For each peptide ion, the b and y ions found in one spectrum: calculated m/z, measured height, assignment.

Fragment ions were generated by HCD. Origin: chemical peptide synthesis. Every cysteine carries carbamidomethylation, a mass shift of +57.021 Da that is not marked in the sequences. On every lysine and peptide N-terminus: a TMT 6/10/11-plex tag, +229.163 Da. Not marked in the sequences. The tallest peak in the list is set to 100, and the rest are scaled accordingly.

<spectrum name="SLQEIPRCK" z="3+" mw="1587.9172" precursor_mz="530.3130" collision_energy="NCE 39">
<masses>268.657 317.202 346.707 376.276 395.234 430.286 451.776 516.297 527.316 536.306 558.345 580.326 607.332 636.868 687.387 692.407 789.460 800.472 902.544 1031.587 1159.646</masses>
<heights>1 25 2 20 31 37 100 7 12 39 48 11 3 14 89 2 8 16 1 2 1</heights>
<ion>"y2^2+" "b1" "y3^2+" "y1" "y4^2+" "b2" "y5^2+" "y6^2+" "b7^2+" "y2" "b3" "y7^2+" "b8^2+" "y8^2+" "b4" "y3" "y4" "b5" "y5" "y6" "y7"</ion>
</spectrum>

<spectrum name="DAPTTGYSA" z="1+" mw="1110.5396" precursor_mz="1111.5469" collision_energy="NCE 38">
<masses>177.087 340.150 345.197 416.234 513.287 614.335 696.320 715.382 772.404 935.467</masses>
<heights>2 1 100 44 10 12 2 7 8 2</heights>
<ion>"y2" "y3" "b1" "b2" "b3" "b4" "y7" "b5" "b6" "b7"</ion>
</spectrum>

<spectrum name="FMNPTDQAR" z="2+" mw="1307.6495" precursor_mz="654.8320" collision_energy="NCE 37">
<masses>175.119 246.156 374.215 377.239 489.242 508.279 590.289 622.322 687.342 719.375 801.385 820.422 932.425 935.449 1063.508</masses>
<heights>49 7 100 43 5 30 2 70 30 3 17 10 29 49 9</heights>
<ion>"y1" "y2" "y3" "b1" "y4" "b2" "y5" "b3" "y6" "b4" "y7" "b5" "y8" "b6" "b7"</ion>
</spectrum>

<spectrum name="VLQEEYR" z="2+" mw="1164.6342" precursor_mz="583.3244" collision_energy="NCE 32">
<masses>175.119 329.239 338.182 442.323 467.225 570.381 596.267 699.424 724.326 828.466 837.410 991.530</masses>
<heights>32 29 100 19 15 19 3 32 7 71 24 10</heights>
<ion>"y1" "b1" "y2" "b2" "y3" "b3" "y4" "b4" "y5" "b5" "y6" "b6"</ion>
</spectrum>

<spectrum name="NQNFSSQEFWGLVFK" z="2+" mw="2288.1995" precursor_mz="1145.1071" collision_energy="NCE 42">
<masses>344.213 376.276 472.272 523.344 586.315 622.413 733.383 735.497 792.518 820.415 907.447 978.597 1035.506 1164.548 1311.617</masses>
<heights>72 100 53 68 77 35 37 10 16 28 13 13 19 26 13</heights>
<ion>"b1" "y1" "b2" "y2" "b3" "y3" "b4" "y4" "y5" "b5" "b6" "y6" "b7" "b8" "b9"</ion>
</spectrum>

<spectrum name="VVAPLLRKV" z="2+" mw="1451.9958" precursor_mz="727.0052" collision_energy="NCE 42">
<masses>329.239 428.307 429.310 475.344 477.837 489.837 499.344 513.355 562.889 596.397 631.445 709.481 822.565 954.666 978.666 1025.703 1124.772</masses>
<heights>100 65 9 25 5 4 58 4 2 4 4 13 5 27 4 33 36</heights>
<ion>"b1" "b2" "y5^2+" "y2" "y6^2+" "b7^2+" "b3" "y7^2+" "y8^2+" "b4" "y3" "b5" "b6" "y6" "b7" "y7" "y8"</ion>
</spectrum>

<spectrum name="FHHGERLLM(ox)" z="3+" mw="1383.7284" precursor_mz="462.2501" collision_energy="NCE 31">
<masses>166.053 257.652 279.137 326.182 354.693 377.239 419.214 436.226 497.264 504.756 514.298 548.323 553.806 610.349 651.356 677.365 734.387 871.445</masses>
<heights>15 6 3 15 8 37 3 45 10 2 100 2 7 10 1 5 47 5</heights>
<ion>"y1" "b2^2+" "y2" "b3^2+" "b4^2+" "b1" "b5^2+" "y7^2+" "b6^2+" "y8^2+" "b2" "y4" "b7^2+" "b8^2+" "b3" "y5" "y6" "y7"</ion>
</spectrum>

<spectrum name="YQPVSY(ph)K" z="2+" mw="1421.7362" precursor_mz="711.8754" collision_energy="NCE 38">
<masses>376.276 393.234 451.733 521.292 618.345 619.305 706.337 717.413 804.445 805.406 902.459 1047.475</masses>
<heights>22 75 3 100 2 10 37 15 10 8 80 3</heights>
<ion>"y1" "b1" "y5^2+" "b2" "b3" "y2" "y3" "b4" "b5" "y4" "y5" "b6"</ion>
</spectrum>

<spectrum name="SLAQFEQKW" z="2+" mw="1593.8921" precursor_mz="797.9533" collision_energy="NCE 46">
<masses>317.202 430.286 501.323 562.355 629.382 690.414 776.450 819.456 905.493 966.525 1033.552 1094.583 1165.620</masses>
<heights>100 74 71 20 69 9 17 7 15 4 6 1 2</heights>
<ion>"b1" "b2" "b3" "y2" "b4" "y3" "b5" "y4" "b6" "y5" "b7" "y6" "y7"</ion>
</spectrum>

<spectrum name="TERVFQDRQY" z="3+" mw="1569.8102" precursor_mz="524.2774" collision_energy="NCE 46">
<masses>182.081 308.684 331.218 358.219 431.753 460.260 466.241 495.782 553.296 581.268 631.346 709.326 856.395 955.463 1105.584</masses>
<heights>41 54 41 10 19 83 61 27 100 24 7 34 49 20 7</heights>
<ion>"y1" "b3^2+" "b1" "b4^2+" "b5^2+" "b2" "y3" "b6^2+" "b7^2+" "y4" "b8^2+" "y5" "y6" "y7" "b7"</ion>
</spectrum>

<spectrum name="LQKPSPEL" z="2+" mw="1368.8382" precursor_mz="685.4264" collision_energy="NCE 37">
<masses>132.102 261.145 343.254 358.197 445.229 463.315 471.313 506.831 542.282 555.358 619.879 828.571 899.540 925.624 1012.656 1027.599</masses>
<heights>1 4 78 71 9 9 60 100 19 6 98 25 19 2 9 14</heights>
<ion>"y1" "y2" "b1" "y3" "y4" "b4^2+" "b2" "b5^2+" "y5" "b6^2+" "b7^2+" "b3" "y6" "b4" "b5" "y7"</ion>
</spectrum>

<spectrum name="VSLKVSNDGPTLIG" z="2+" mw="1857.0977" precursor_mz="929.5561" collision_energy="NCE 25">
<masses>329.239 500.308 529.355 557.329 593.882 651.395 679.906 728.432 778.956 835.498 873.431 886.613 892.040 985.681 1186.756 1301.783 1329.758 1358.804 1529.874</masses>
<heights>4 3 2 7 2 67 5 3 25 82 1 3 100 4 2 8 1 2 2</heights>
<ion>"b1" "y5" "b3" "y6" "b7^2+" "b8^2+" "b9^2+" "b10^2+" "b11^2+" "b12^2+" "y9" "b4" "b13^2+" "b5" "b7" "b8" "y11" "b9" "y13"</ion>
</spectrum>

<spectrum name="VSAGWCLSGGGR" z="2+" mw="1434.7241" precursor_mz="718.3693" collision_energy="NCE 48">
<masses>175.119 232.140 289.162 329.239 346.183 416.271 433.215 487.308 544.329 546.299 706.330 730.409 890.439 892.409 949.431 1020.468 1107.500</masses>
<heights>53 8 13 66 25 52 25 33 100 19 10 26 15 5 9 6 13</heights>
<ion>"y1" "y2" "y3" "b1" "y4" "b2" "y5" "b3" "b4" "y6" "y7" "b5" "b6" "y8" "y9" "y10" "y11"</ion>
</spectrum>